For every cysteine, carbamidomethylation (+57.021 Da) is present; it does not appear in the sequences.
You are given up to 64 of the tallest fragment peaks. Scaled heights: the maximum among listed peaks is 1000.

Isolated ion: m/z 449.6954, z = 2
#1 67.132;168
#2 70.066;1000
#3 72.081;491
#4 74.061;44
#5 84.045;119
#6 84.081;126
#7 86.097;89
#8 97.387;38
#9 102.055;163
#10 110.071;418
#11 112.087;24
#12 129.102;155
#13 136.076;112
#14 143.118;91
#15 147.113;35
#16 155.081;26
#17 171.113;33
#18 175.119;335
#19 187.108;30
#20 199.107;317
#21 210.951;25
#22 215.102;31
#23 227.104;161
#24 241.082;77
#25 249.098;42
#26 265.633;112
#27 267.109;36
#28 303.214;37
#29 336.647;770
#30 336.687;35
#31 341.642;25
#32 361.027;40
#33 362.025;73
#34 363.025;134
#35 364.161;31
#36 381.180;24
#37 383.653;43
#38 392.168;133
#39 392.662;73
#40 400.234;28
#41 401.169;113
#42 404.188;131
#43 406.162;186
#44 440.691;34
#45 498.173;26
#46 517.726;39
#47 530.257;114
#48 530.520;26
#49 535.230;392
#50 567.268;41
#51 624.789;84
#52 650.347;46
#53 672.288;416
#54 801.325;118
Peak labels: Imm-P at 70.066, Imm-E-H2O at 84.045, Imm-E at 102.055, Imm-H at 110.071, Imm-R-NH3 at 112.087, y1+ at 175.119, a2+ at 199.107, b2+ at 227.104, int EH-H2O at 249.098, int EH at 267.109, y5++ at 336.647, b3+ at 364.161, y6-H2O++ at 392.168, y6++ at 401.169, y3+ at 404.188, p-H2O++ at 440.691, int HMND at 498.173, y4+ at 535.230, y5+ at 672.288, y6+ at 801.325
Proposed sequence: PEHMNDR (0.95)
Theoretical neutral mass: 897.3763 Da | Precursor error: -0.1 ppm | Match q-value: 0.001 | Protein match: Large ribosomal subunit protein eL6 (NEZAVI_LOCUS12975, A0A9P0HM39) | Protein's organism: Nezara viridula | Observed mass: 897.376 Da

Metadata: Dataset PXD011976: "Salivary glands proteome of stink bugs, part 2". This sample is of Nezara viridula origin. Enzymatic digestion was performed using trypsin. Tandem mass spectra were obtained on Q Exactive Plus.